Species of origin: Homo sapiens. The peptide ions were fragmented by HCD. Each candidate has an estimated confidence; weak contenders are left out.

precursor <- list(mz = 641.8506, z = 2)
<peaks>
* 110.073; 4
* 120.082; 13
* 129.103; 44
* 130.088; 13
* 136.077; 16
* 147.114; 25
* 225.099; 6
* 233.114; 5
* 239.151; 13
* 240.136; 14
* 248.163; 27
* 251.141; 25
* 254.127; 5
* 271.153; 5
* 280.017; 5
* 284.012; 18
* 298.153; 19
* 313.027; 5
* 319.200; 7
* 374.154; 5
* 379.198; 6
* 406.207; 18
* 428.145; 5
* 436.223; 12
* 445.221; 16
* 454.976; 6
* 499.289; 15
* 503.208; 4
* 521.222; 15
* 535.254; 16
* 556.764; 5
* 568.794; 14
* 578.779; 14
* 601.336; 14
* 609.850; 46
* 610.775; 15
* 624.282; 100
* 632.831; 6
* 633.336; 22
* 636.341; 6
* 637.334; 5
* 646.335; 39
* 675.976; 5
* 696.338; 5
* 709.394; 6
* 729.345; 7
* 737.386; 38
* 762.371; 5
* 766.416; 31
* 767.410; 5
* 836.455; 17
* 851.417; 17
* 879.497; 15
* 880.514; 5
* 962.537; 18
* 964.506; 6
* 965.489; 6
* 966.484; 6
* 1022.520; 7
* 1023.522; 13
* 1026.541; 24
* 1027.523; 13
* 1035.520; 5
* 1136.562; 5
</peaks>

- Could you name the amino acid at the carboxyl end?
  Residue: lysine (K).

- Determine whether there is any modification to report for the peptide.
  Yes, it bears oxidation on M3.

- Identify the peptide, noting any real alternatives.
  KQM[Oxidation]IGYNLATK
Confidence: firm
Other contenders: none

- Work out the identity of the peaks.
  147.11 -> y1; 248.16 -> y2; 319.20 -> y3; 709.39 -> y6; 766.42 -> y7; 879.50 -> y8; 1026.54 -> y9; 851.42 -> b7; 964.51 -> b8; 1035.52 -> b9; 568.79 -> b10²⁺; 129.10 -> y1-H2O; 130.09 -> y1-NH3; 962.54 -> y9-CH4SO; 239.15 -> b2-H2O; 240.14 -> b2-NH3; 609.85 -> p-CH4SO²⁺; 633.34 -> p-NH3²⁺; 136.08 -> Y immonium

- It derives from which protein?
  Succinate--CoA ligase [GDP-forming] subunit beta, mitochondrial (SUCLG2, Q96I99), residues 118 to 128.

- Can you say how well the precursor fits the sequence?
  theoretical_mz=641.8448; error=+9.0 ppm.

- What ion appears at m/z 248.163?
  The peak at m/z 248.163 is assigned to y2, which represents the last 2 residues (TK), charge 1+.

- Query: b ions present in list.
  b7, b8, b9 and b10.